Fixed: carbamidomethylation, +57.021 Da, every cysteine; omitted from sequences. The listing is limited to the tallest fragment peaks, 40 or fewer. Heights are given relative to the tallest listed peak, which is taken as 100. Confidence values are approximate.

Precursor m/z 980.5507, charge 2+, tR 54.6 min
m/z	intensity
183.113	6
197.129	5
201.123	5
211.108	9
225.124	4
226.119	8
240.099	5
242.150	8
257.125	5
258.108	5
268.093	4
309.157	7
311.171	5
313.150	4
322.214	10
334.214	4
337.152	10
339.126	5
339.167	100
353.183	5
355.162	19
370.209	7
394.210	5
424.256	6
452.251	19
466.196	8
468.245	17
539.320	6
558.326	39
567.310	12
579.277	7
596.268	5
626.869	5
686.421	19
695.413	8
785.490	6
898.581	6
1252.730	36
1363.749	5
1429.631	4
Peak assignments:
y6	558.326
y7 +K	686.421
y8 +V	785.490
y9 +L	898.581
y13	1252.730
y13++	626.869
b2 +(pyro)-QV	211.108
b3 +Q	339.167
b4 +L	452.251
y14-NH3	1363.749
a2	183.113
a3	311.171
a4	424.256
internal-QP	226.119
internal-GAE-H2O	240.099
internal-QL	242.150
internal-QQ	257.125
internal-GAE	258.108
internal-PGAS	313.150
internal-PGAE	355.162
internal-QLQ	370.209
internal-PGAEL	468.245
What it could be:
1) (pyro)-QVQLQQPGAELVKPGASVK - 0.90
Mods: cyclisation to pyroglutamate on the N-terminus; Molecular formula: C87H146N24O27; Monoisotopic mass: 1959.0789 Da; Matched intensity: 74%; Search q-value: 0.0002; Precursor neutral mass: 1959.087 Da

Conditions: The protease here was trypsin. Spectra were recorded on Q Exactive using HCD fragmentation.